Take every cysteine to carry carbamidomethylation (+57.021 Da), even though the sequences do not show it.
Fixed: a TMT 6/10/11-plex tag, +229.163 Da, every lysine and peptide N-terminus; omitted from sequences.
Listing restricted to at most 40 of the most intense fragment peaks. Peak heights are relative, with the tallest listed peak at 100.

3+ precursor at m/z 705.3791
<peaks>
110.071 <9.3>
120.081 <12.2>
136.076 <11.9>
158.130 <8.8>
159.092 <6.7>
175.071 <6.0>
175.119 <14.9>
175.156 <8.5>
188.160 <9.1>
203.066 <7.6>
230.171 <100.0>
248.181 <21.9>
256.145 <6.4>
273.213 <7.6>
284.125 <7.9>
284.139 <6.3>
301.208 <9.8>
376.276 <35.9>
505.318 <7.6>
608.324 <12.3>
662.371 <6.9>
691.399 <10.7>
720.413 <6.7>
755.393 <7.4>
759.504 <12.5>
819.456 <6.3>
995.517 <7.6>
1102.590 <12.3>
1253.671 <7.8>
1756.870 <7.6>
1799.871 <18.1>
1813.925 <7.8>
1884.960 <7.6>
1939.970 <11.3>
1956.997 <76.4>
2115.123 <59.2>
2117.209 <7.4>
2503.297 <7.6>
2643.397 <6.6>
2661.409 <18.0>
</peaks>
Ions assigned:
- imm(F), 120.081
- imm(Y), 136.076
- imm(W), 159.092
- tag ion, 230.171
- a1, 273.213
- b1, 301.208
- y1, 376.276
- y2, 505.318
- b4, 608.324
- y3, 691.399
- b5, 755.393
- y4, 819.456
- b7-NH3, 995.517
- y6, 1102.590
- y12, 1813.925
Leading candidate: ASGYFTRPWQWEK
Probability: 0.99
Not ruled out: none in contention
Elemental formula: C95[13C]8H146N22[15N]2O24
Precursor mass error: +0.2 ppm
Matched intensity: 42%
Backbone bonds with an ion: 8 of 12
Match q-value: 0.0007
Protein match: Serine hydrolase RBBP9 (RBBP9, O75884)
Residues: 110-122
Organism: Homo sapiens
Order not shown by the fragments: S2-Y4, T6-R7, P8-W9

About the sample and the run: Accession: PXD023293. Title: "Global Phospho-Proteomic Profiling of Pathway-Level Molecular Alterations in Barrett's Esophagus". The sample analysed here came from Homo sapiens. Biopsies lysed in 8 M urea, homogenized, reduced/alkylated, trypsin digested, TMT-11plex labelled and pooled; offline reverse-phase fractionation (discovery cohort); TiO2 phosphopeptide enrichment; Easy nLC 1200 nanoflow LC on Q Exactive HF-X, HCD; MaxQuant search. Sample details: material: esophageal biopsy; multiplexed: Barrett's esophagus, paired adjacent normal and non-Barrett's control biopsies. For digestion, trypsin was used. MS used: Q Exactive HF-X. Peaks come from MaxQuant's processed lists, in which most multiply charged fragments are given as 1+.